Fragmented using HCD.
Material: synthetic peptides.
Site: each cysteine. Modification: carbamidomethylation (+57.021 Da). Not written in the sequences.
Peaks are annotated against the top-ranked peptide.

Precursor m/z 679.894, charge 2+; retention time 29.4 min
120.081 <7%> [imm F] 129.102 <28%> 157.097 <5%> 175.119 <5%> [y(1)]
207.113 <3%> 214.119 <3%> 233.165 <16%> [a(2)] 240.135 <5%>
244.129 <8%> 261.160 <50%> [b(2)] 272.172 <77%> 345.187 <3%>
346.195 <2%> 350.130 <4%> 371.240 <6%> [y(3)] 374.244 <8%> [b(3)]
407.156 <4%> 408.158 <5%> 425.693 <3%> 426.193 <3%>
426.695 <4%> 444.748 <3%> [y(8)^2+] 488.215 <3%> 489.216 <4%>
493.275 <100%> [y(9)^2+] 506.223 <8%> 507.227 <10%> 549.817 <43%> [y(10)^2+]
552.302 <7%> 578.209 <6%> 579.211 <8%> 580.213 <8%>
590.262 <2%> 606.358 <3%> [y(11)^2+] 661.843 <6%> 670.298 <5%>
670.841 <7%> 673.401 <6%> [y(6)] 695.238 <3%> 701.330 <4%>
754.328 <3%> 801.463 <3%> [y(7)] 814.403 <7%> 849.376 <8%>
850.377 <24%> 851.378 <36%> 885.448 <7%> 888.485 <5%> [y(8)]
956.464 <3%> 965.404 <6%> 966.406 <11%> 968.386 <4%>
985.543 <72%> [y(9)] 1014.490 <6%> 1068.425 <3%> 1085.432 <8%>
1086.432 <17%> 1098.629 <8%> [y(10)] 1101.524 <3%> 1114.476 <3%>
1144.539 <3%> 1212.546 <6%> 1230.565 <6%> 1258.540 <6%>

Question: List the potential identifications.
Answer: FLLPSQSSKPVR, 0.98

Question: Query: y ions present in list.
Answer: y1, y3, y6, y7, y8, y9, y10 and y11.

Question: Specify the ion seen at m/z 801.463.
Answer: m/z 801.463 is assigned as y(7), that is, the last 7 residues (QSSKPVR), charge 1+.

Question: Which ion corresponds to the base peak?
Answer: m/z 493.275 is identified as y(9)^2+, representing the last 9 residues (PSQSSKPVR), charge 2+.

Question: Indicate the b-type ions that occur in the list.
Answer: b2 and b3.